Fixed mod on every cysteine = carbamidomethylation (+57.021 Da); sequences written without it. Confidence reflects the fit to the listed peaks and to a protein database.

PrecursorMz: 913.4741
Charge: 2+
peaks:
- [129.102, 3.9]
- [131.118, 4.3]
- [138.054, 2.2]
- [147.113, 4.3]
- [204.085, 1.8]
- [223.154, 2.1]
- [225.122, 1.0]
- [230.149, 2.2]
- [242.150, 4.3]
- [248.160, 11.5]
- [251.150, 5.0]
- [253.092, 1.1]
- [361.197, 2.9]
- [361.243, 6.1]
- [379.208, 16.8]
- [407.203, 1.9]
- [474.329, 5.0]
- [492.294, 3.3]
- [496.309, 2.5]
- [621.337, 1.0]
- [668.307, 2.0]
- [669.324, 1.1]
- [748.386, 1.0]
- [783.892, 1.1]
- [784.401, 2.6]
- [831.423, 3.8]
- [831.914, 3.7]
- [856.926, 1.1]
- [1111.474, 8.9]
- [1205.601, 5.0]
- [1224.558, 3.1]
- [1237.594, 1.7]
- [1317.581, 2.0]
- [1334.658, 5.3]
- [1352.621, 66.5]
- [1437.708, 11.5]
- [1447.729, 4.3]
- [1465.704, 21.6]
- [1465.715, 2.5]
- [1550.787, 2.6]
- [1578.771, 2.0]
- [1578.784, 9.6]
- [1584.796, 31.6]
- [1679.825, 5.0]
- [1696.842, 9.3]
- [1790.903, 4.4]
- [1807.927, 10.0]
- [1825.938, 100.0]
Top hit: LQHLENELTHDIITK plus a sodium ion in place of a proton (+21.982 Da), site not determined
How sure: probable
Not ruled out: n/a
From protein: Alpha-1-antitrypsin (SERPINA1, P01009) | Residues: 284-298 | Protein's organism: Homo sapiens | Precursor neutral mass: 1824.934 Da
Fragment annotation: 129.102 is y1-H2O; 147.113 is y1; 223.154 is internal-HL-CO; 225.122 is b2-NH3; 230.149 is y2-H2O; 242.150 is b2; 248.160 is y2; 251.150 is internal-HL; 253.092 is internal-HD; 361.197 is b3-H2O; 361.243 is y3; 379.208 is b3; 474.329 is y4; 492.294 is b4; 621.337 is b5; 668.307 is b11-NH3(2+); 783.892 is y13-H2O(2+); 831.423 is b14-H2O(2+); 831.914 is b14-NH3(2+); 856.926 is y14(2+); 1205.601 is y10; 1237.594 is b10; 1334.658 is y11; 1352.621 is b11; 1437.708 is a12; 1447.729 is y12; 1465.704 is b12; 1550.787 is a13; 1578.784 is b13; 1584.796 is y13; 1679.825 is b14; 1825.938 is p

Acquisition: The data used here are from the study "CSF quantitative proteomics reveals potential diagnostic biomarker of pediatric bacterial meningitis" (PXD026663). The analysed material came from Homo sapiens. The proteins had been digested by trypsin. The mass spectrometer used for acquisition was Q Exactive. Multiply charged fragments may be listed at their singly charged m/z, since the data were charge-deconvoluted.